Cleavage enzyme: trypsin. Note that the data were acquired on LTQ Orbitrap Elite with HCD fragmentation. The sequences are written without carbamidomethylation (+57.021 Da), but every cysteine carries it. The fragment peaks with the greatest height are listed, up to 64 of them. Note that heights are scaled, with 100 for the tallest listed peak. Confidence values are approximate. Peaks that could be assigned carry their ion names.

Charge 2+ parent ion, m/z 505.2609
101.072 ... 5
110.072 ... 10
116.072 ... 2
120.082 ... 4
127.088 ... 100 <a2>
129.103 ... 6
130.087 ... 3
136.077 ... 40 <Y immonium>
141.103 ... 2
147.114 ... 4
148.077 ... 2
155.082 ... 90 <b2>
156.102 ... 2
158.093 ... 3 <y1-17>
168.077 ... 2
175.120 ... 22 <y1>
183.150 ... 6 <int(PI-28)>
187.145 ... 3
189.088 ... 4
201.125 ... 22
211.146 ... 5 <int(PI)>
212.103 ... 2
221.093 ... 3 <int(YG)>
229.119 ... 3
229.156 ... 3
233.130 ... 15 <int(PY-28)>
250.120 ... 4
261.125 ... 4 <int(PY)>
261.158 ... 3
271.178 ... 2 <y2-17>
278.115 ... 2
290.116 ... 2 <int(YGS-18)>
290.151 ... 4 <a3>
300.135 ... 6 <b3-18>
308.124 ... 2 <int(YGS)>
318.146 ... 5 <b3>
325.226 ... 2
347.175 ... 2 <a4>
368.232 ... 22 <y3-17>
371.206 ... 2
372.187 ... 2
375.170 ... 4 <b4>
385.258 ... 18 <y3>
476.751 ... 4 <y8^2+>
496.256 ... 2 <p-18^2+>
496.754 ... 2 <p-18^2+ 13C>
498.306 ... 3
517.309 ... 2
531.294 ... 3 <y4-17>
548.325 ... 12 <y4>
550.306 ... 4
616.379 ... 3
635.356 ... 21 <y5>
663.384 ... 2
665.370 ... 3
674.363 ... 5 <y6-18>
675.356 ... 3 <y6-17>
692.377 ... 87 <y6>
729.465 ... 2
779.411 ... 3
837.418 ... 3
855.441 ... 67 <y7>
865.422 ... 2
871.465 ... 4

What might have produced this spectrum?
- GPYGSYPIR, probability 0.99

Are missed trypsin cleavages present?
No, none.

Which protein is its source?
Protein transport protein SEC61 subunit alpha (SEC61, Q9P8E3), residues 276 to 284.

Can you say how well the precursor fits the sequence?
The calculated value is m/z 505.2587, and the resulting error is +4.3 ppm.